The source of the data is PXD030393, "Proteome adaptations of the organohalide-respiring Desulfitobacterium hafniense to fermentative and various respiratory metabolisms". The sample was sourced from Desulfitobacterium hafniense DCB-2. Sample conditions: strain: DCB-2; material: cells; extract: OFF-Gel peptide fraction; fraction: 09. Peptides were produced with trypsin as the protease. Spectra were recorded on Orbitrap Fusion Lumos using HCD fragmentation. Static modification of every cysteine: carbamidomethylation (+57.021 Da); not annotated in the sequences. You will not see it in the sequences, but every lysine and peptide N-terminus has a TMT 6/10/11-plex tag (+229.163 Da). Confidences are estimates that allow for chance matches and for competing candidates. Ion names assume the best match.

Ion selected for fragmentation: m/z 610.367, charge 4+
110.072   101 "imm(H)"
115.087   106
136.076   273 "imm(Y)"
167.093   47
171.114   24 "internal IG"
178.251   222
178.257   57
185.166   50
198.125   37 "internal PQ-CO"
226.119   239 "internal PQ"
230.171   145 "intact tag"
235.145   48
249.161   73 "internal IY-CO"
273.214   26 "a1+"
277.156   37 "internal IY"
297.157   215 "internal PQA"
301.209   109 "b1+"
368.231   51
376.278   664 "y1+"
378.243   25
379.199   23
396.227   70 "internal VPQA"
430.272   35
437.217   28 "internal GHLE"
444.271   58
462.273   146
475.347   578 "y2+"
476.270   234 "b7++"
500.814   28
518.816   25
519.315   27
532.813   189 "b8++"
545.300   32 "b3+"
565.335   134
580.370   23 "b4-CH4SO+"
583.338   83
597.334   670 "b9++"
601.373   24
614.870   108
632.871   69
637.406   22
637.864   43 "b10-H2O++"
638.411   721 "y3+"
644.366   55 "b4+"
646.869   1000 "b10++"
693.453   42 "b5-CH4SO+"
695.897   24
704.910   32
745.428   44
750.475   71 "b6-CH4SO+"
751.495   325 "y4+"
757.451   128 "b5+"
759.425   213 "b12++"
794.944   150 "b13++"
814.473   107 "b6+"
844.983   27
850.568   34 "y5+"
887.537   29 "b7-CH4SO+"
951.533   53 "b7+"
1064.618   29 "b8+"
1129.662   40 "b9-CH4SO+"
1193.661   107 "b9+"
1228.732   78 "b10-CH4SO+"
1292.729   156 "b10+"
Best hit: APM[+15.9949]VIGHLEVPQAVIYVK (very strong)
Elemental formula: C108[13C]8H190N24[15N]2O28S; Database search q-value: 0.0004; Organism: Desulfitobacterium hafniense; Neutral mass: 2437.439 Da